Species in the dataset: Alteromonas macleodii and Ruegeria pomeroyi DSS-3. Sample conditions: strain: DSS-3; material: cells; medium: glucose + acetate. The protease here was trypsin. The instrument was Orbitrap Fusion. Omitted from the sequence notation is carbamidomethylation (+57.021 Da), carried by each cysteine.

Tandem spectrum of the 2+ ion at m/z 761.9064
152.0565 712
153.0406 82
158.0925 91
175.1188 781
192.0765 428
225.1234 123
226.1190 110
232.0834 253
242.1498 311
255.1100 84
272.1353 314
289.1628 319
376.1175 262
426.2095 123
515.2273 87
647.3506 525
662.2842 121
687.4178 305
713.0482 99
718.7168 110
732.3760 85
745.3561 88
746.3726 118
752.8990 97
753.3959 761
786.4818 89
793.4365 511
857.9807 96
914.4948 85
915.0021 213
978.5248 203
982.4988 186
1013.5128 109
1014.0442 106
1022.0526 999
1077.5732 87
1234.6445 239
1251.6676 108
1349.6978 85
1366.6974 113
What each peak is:
- y1, 175.12
- y2, 289.16
- y6, 746.37
- y8, 982.50
- y11, 1251.67
- y12, 1366.70
- b2, 272.14
- b11, 1234.64
- y1-NH3, 158.09
- b2-NH3, 255.11
- prec-H2O^2, 752.90
- prec-NH3^2, 753.40
Assignment: RDGLVHVSQIENR (99%)
Calculated mass: 1521.8012 Da
Explained intensity: 33%
Cleavages seen: 6 of 12
Species: Ruegeria pomeroyi
Precursor neutral mass: 1521.798 Da
Order not fixed by the main ion series: G3-V5, H6-V7, S8-E11